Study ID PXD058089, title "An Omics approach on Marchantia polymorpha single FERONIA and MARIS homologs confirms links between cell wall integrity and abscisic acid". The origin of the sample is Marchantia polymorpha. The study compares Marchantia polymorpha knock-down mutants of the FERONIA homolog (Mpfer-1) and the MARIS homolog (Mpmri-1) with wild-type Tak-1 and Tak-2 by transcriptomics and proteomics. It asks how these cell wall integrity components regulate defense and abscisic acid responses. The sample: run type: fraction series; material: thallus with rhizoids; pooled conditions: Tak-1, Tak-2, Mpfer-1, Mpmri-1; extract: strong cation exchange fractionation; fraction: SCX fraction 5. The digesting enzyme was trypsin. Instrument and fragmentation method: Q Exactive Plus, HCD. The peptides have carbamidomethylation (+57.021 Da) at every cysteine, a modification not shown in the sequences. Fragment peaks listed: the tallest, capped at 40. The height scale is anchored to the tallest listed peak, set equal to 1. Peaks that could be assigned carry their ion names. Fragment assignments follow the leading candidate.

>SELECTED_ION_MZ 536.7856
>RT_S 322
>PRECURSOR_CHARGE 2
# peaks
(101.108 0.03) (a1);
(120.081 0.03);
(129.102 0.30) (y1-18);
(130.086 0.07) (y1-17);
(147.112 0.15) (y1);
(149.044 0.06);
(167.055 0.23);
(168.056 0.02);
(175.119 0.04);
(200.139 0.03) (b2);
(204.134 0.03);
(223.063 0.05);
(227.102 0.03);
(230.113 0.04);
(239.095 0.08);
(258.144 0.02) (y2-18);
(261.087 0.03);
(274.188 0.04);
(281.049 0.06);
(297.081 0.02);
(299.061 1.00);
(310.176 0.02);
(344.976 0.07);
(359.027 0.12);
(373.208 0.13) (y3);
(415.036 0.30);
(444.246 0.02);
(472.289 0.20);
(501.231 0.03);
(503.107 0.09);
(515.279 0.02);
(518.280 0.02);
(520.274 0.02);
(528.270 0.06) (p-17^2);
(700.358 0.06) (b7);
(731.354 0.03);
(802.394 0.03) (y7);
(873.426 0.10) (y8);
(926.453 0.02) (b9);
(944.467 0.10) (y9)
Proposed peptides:
  KAAEKGDPEK | 99%
Formula: C45H77N13O17
Calculated mass: 1071.5560 Da
Intensity explained: 29%
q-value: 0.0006
Neutral mass: 1071.557 Da
Order taken from the database: E4-D7, P8-E9